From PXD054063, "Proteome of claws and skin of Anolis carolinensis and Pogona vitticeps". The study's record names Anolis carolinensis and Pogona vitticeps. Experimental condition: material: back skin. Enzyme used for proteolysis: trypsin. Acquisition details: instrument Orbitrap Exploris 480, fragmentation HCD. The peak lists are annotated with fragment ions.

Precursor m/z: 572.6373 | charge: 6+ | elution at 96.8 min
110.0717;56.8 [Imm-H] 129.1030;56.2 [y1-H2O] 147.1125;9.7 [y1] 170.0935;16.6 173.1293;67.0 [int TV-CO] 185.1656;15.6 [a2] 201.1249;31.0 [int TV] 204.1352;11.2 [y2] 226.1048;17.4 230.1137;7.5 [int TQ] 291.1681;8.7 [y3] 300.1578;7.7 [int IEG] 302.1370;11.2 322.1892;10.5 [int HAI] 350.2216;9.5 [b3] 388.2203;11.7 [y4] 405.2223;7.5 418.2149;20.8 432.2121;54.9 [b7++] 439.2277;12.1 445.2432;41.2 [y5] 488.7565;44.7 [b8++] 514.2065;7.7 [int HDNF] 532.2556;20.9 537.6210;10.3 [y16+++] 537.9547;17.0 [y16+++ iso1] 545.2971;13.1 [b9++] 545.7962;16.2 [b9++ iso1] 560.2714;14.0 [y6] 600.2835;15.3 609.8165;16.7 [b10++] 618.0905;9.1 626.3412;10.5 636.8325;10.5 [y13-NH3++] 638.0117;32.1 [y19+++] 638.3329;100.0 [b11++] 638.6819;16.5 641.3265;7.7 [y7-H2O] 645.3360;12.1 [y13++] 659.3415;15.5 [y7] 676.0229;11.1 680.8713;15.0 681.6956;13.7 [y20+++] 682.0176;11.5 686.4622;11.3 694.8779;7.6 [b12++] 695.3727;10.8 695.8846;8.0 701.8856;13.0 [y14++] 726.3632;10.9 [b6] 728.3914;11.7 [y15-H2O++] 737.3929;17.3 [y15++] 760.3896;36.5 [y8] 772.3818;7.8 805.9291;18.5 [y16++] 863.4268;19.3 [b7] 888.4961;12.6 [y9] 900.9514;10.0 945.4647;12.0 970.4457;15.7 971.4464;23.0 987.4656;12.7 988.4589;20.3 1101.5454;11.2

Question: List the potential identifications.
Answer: VIHDNFHIIEGLMTTVHAITATQKTVDGPSGK
Certainty: very strong, 99%

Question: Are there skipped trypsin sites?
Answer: 1 altogether: after K24.

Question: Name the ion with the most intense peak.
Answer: For m/z 638.3329, the assignment is b11++: the first 11 residues (VIHDNFHIIEG), charge 2+.